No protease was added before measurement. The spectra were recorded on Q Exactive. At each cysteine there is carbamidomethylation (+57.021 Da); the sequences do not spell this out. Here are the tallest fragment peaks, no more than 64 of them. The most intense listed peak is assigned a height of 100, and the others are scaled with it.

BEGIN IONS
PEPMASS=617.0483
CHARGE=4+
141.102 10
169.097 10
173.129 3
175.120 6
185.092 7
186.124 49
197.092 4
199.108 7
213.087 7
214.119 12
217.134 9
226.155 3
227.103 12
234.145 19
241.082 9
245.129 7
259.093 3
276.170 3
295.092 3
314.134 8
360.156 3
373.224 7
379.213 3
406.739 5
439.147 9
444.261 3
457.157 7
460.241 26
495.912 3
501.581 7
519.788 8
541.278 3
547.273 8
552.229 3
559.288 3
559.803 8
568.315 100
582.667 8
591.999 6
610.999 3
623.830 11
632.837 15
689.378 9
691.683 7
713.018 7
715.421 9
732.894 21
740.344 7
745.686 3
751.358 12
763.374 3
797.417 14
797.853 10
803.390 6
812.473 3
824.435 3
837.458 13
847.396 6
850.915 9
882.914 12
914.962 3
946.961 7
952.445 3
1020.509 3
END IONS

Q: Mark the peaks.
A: y_2 +SK 234.145; y_4 +PE 460.241; y_5 +S 547.273; y_8 +GQA 803.390; y_14++ 740.344; y_16++ +VD 847.396; y_17++ +A 882.914; y_18++ +K 946.961; y_20+++ +PF 713.018; y_21+++ +D 751.358; b_2 +NV 214.119; y_17-CH4SO++ 850.915; y_18-CH4SO++ 914.962; b_2-NH3 197.092; a_2 186.124; internal-SPE 314.134; internal-DPF 360.156; internal-PFK 373.224; internal-PFKA 444.261

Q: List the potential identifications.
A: NVDPFKAVDTNRASM[Oxidation]GQASPESK (near certain)

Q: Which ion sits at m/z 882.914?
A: That peak, m/z 882.914, is y_17++: the last 17 residues (AVDTNRASMGQASPESK), charge 2+.

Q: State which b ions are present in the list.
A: b2.

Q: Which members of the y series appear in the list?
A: y2, y4, y5, y8, y14, y16, y17, y18, y20 and y21.

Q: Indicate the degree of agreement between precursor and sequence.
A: The expected m/z is 617.0486, making the error -0.5 ppm.